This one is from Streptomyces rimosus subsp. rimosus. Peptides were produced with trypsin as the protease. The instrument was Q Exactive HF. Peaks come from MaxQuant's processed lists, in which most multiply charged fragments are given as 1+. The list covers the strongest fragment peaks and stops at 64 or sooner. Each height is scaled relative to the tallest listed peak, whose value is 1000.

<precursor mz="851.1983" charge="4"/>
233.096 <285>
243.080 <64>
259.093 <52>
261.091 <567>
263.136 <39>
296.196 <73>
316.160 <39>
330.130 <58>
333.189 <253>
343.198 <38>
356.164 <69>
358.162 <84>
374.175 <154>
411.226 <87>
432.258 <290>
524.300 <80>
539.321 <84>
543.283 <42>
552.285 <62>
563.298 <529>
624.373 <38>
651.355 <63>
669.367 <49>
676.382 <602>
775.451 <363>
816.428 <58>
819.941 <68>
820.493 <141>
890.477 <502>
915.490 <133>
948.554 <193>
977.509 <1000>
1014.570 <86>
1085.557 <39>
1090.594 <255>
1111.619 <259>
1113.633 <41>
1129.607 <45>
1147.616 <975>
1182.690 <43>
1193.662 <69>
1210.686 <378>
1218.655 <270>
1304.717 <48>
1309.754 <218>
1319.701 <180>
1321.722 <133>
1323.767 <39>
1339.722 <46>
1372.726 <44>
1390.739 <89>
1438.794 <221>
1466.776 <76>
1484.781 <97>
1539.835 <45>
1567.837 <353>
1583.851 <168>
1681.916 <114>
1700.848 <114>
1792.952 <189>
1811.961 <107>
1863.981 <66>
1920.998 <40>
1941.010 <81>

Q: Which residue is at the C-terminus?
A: R, that is, arginine.

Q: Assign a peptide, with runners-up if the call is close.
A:
  EMLPVVDKPAIQYVVEEAATAGLSDVLMVTGR [99%]

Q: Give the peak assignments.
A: y3 (333.189), y4 (432.258), y5 (563.298), y6 (676.382), y7 (775.451), y8 (890.477), y9 (977.509), y10 (1090.594), y11 (1147.616), y12 (1218.655), y13 (1319.701), y14 (1390.739), b2 (261.091), b3 (374.175), b6 (669.367), b11 (1193.662), b12 (1321.722), b13 (1484.781), b14 (1583.851), b16 (1811.961), b17 (1941.010), y3-NH3 (316.160), y11-H2O (1129.607), y14-H2O (1372.726), b2-H2O (243.080), b3-H2O (356.164), b5-H2O (552.285), b6-H2O (651.355), b13-H2O (1466.776), a2 (233.096), EE internal (259.093), PVV internal (296.196), EEA internal (330.130), VDK internal (343.198), VEE internal (358.162), PVVD internal (411.226), PVVDK internal (539.321)

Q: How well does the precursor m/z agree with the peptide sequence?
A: Calculated m/z 851.1978 implies an error of +0.6 ppm.

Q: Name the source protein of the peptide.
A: UTP--glucose-1-phosphate uridylyltransferase (gtaB, A0ABY3Z6V7), residues 51 to 82.